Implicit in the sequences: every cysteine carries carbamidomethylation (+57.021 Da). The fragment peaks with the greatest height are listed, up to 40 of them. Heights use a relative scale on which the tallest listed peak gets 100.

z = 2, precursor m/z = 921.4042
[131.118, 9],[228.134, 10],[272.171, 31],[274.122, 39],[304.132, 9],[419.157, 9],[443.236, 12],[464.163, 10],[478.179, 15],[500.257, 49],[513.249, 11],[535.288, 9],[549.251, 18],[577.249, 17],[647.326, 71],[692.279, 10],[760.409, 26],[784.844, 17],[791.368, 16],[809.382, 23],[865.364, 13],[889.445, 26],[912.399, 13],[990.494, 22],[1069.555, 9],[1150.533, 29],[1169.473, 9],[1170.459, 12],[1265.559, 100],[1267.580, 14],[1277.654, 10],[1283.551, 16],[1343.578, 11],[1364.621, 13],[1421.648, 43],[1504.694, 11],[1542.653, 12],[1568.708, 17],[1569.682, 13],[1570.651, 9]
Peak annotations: {"272.171": "y2", "443.236": "y4", "500.257": "y5", "647.326": "y6", "760.409": "y7", "889.445": "y8", "990.494": "y9", "1150.533": "y10", "1265.559": "y11", "1364.621": "y12", "1421.648": "y13", "784.844": "y14++", "274.122": "b2", "478.179": "b4", "577.249": "b5", "692.279": "b6", "1504.694": "y14-CH4SO", "513.249": "b5-CH4SO", "549.251": "a5", "912.399": "precursor-H2O++", "304.132": "internal M[Oxidation]GV", "419.157": "internal M[Oxidation]GVD", "464.163": "internal CM[Oxidation]GV"}
Peptide matches:
1) LCM[Oxidation]GVDCTEIFGGNPR [0.99]
Molecular formula: C75H120N22O26S3 | Backbone bonds with an ion: 12 of 15 | Protein match: Zinc finger protein 263 (ZNF263, O14978) | Neutral mass: 1840.794 Da | Residues whose order the peaks leave open: L1-C2, G13-N14, P15-R16

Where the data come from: Sampled organism(s): Homo sapiens. Sample conditions: strain: U2OS; treatment: untreated; time: 0 h; extract: His10-SUMO-2 conjugate purification (denaturing). Protein cleavage by trypsin. Precursor fragmentation: HCD.